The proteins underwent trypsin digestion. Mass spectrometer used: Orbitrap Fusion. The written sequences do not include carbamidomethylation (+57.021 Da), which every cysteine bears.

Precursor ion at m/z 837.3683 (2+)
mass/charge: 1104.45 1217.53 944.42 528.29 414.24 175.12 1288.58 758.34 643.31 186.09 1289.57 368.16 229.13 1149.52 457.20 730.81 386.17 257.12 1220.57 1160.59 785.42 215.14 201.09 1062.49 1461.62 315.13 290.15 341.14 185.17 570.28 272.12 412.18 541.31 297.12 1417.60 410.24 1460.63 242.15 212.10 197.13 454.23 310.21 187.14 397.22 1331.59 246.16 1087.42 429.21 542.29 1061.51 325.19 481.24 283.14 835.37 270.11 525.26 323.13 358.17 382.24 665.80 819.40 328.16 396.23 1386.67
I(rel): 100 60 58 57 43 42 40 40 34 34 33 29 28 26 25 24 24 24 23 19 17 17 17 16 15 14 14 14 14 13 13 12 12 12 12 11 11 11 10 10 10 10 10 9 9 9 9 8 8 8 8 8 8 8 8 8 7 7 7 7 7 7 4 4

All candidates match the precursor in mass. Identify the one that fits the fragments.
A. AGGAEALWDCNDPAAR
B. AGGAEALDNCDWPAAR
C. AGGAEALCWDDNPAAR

Answer C: AGGAEALCWDDNPAAR. The matched b and y ions number 13 for A, 12 for B and 16 for C.

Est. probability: 99%
Ion assignments:
175.12 → y1
186.09 → b3
201.09 → internal AE
212.10 → internal NP
229.13 → y2-NH3
246.16 → y2
257.12 → b4
272.12 → internal AEA
283.14 → internal NPA
315.13 → internal GGAE
358.17 → a5
368.16 → b5-H2O
386.17 → b5
397.22 → y4-NH3
414.24 → y4
429.21 → a6
457.20 → b6
528.29 → y5
542.29 → a7
570.28 → b7
643.31 → y6
758.34 → y7
944.42 → y8
1087.42 → y9-NH3
1104.45 → y9
1217.53 → y10
1288.58 → y11
1417.60 → y12